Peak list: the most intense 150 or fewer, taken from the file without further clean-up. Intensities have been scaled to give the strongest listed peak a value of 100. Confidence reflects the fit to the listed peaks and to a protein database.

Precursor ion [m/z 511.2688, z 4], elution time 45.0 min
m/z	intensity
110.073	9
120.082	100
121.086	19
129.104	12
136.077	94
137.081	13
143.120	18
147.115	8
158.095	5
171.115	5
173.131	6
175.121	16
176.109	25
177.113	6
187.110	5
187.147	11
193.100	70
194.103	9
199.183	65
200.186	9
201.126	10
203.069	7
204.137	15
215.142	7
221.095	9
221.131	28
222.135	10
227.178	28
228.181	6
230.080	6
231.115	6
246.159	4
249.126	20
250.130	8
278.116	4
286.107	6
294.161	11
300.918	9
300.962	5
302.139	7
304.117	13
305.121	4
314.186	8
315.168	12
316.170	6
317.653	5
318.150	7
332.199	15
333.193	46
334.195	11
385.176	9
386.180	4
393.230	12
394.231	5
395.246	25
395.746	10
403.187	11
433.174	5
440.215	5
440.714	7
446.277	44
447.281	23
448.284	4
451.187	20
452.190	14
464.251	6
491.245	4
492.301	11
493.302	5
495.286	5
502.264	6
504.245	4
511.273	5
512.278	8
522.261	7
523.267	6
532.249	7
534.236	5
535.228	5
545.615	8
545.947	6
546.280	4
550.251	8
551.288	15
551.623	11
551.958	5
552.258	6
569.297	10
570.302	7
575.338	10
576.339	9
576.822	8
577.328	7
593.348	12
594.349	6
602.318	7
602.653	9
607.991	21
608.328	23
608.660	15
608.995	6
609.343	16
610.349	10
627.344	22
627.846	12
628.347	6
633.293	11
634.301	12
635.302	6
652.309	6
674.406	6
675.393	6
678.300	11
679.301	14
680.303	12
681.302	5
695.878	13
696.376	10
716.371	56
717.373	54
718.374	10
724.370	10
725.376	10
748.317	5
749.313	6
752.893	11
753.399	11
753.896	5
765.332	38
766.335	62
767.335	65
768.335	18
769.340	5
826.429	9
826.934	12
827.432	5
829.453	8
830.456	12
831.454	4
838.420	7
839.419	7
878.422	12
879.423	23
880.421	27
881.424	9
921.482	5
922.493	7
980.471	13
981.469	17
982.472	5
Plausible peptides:
  GYGIFNHTYAEYRPVVR	0.99
Chemical formula: C95H136N26O25
Calculated mass: 2041.0170 Da
Bonds covered: 10 of 16
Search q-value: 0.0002
Measured neutral mass: 2041.046 Da
Peak annotations:
110.073  imm(H)
120.082  imm(F)
121.086  imm(F) iso1
136.077  imm(Y)
137.081  imm(Y) iso1
158.095  y1-NH3
175.121  y1
193.100  a2
194.103  a2 iso1
221.095  b2
278.116  b3
395.246  y6(2+)
395.746  y6(2+) iso1
464.251  y11(3+)
495.286  y8(2+)
502.264  y12(3+)
551.288  y13(3+)
551.623  y13(3+) iso1
551.958  y13(3+) iso2
576.822  y9(2+)
577.328  y9(2+) iso1
607.991  y15(3+)
608.328  y15(3+) iso1
608.660  y15(3+) iso2
608.995  y15(3+) iso3
627.344  y10(2+)
627.846  y10(2+) iso1
628.347  y10(2+) iso2
634.301  b6-H2O
635.302  b6-H2O iso1
652.309  b6
695.878  y11(2+)
696.376  y11(2+) iso1
752.893  y12(2+)
753.399  y12(2+) iso1
753.896  y12(2+) iso2
826.429  y13(2+)
826.934  y13(2+) iso1
827.432  y13(2+) iso2

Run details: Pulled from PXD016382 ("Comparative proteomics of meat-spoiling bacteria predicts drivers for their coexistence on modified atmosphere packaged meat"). Experimental condition: material: bacterial cells; medium: meat simulation medium; time: exponential growth phase. Proteolysis: trypsin. Mass spectrometer Q Exactive HF-X, fragmentation HCD.